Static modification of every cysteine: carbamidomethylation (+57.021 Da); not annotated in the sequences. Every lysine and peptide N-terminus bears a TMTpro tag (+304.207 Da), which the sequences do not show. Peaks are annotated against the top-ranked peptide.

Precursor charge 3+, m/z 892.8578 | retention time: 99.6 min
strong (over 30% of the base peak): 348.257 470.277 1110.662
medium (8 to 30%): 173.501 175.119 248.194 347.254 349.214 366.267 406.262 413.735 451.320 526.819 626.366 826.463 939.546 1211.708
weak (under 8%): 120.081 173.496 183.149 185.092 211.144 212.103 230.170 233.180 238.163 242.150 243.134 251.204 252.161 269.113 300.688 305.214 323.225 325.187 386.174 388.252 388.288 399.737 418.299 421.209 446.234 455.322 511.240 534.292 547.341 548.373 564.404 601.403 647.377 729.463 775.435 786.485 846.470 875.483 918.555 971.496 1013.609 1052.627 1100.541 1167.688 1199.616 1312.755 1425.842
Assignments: 175.119 -> y1, 601.403 -> y5, 729.463 -> y6, 786.485 -> y7, 1013.609 -> y10, 1110.662 -> y11, 1211.708 -> y12, 1312.755 -> y13, 1425.842 -> y14, 406.262 -> b1, 826.463 -> b5, 939.546 -> b6, 1052.627 -> b7, 212.103 -> int. PGG, 325.187 -> int. PGGL, 421.209 -> int. PPPE, 534.292 -> int. PPPEL, 647.377 -> int. PPPELL, 305.214 -> whole tag
Best candidate: TPPPELLQALTTPGGLGQLTLVR
Assignment confidence: firm, 99%
Modified residues: only the fixed ones; Chemical formula: C115[13C]7H207N29[15N]2O35; Theoretical neutral mass: 2675.5546 Da; Precursor mass error: -1.1 ppm; Protein's organism: Rattus norvegicus; Order not shown by the fragments: P2-E5, Q8-A9, G14-L16, L19-V22

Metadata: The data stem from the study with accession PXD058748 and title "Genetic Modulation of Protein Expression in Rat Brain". The sample is from Rattus norvegicus. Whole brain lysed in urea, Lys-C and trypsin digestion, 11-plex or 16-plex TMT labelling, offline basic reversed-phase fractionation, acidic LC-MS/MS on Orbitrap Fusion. Sample details: material: whole brain. Proteins were digested with trypsin. The instrument was Orbitrap Fusion, and the fragmentation method was HCD.